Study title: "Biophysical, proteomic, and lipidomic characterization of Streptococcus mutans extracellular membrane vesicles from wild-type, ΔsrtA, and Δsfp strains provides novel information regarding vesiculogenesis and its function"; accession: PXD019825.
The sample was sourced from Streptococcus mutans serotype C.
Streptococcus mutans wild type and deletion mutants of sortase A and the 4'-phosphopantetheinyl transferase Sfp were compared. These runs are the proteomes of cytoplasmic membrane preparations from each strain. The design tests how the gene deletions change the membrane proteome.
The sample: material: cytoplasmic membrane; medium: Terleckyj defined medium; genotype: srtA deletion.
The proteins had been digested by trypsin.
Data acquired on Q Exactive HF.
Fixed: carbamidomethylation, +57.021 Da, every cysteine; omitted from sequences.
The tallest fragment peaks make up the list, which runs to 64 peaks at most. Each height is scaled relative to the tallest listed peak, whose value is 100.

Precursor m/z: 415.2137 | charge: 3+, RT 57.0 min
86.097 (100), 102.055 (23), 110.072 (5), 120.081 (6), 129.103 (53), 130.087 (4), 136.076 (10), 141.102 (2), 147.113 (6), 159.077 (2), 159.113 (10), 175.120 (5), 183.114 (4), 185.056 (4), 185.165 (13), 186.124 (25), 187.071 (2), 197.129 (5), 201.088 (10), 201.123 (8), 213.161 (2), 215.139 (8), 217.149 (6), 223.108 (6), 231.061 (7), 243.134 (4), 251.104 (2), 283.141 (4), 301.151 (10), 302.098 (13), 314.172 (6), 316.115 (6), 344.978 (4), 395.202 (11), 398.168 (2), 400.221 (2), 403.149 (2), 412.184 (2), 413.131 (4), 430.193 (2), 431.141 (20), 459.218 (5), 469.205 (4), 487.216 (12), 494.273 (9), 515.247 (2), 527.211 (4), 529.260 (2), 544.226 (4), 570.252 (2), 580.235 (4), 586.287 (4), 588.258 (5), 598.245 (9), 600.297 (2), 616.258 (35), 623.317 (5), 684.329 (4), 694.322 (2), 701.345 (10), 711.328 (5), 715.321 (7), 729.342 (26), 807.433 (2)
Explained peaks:
m/z 86.097: immonium L/I
m/z 102.055: immonium E
m/z 136.076: immonium Y
m/z 159.113: a2
m/z 175.120: y1
m/z 314.172: internal-ALE
m/z 395.202: y3
m/z 494.273: y4
m/z 529.260: y9++
m/z 623.317: y5
m/z 807.433: y7
Peptide call: SVSYALEVGYR
Match probability: 95%
Modifications: none | Calculated mass: 1242.6245 Da | Error: -4.2 ppm | Backbone bonds with an ion: 6 of 10 | Protein's organism: Streptococcus mutans | Observed mass: 1242.619 Da | Residues the ladder does not order: S1-V2, S3-Y4, A5-L6, G9-Y10